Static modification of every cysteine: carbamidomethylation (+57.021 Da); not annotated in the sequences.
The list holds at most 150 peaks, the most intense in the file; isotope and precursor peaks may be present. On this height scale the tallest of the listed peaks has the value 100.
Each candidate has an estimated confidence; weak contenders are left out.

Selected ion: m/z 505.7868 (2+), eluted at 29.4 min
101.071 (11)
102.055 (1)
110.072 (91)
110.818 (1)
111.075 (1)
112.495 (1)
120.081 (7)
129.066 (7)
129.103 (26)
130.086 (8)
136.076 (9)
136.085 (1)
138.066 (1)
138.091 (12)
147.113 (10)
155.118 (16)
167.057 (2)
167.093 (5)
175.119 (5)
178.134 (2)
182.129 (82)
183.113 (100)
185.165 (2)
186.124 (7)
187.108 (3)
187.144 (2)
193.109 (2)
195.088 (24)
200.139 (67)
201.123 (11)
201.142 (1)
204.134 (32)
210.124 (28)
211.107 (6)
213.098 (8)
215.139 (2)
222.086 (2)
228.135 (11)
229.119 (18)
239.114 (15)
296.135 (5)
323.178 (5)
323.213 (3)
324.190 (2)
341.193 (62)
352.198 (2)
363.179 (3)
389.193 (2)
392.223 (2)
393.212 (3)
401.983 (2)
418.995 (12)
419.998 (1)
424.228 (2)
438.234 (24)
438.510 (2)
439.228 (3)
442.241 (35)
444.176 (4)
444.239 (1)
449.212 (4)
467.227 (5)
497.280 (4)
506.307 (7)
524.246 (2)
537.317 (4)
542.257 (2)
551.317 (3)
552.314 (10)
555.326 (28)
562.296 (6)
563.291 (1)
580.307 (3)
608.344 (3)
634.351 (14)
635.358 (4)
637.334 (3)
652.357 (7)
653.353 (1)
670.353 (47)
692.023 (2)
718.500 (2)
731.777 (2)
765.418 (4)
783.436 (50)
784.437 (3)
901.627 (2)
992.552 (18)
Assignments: 101.07 -> a1, 110.07 -> imm. H, 111.08 -> imm. H isotope, 129.10 -> y1-H2O, 130.09 -> y1-NH3, 147.11 -> y1, 167.09 -> int. HG-CO, 186.12 -> y2-H2O, 187.11 -> y2-NH3, 187.14 -> int. LT-CO, 195.09 -> int. HG, 200.14 -> a2, 201.12 -> int. LD-CO, 201.14 -> a2 isotope, 204.13 -> y2, 210.12 -> b2-H2O, 211.11 -> b2-NH3, 215.14 -> int. LT, 228.14 -> b2, 229.12 -> int. LD, 239.11 -> int. TH, 296.14 -> int. THG, 324.19 -> b3-NH3, 341.19 -> y3, 352.20 -> int. LTH, 392.22 -> y7++, 424.23 -> y4-H2O, 438.23 -> b4-H2O, 442.24 -> y4, 467.23 -> int. DLTH, 537.32 -> y5-H2O, 551.32 -> b5-H2O, 555.33 -> y5, 670.35 -> y6, 783.44 -> y7, 784.44 -> y7 isotope
Putative peptide: QVLDLTHGK
Match probability: 99%
Matched intensity: 62%; Backbone bonds with an ion: 7 of 8

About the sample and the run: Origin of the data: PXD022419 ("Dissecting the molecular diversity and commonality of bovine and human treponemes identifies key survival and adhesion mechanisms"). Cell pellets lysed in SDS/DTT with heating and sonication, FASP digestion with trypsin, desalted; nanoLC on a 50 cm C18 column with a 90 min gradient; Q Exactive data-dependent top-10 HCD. Protease for the digest: trypsin. Instrument = Q Exactive.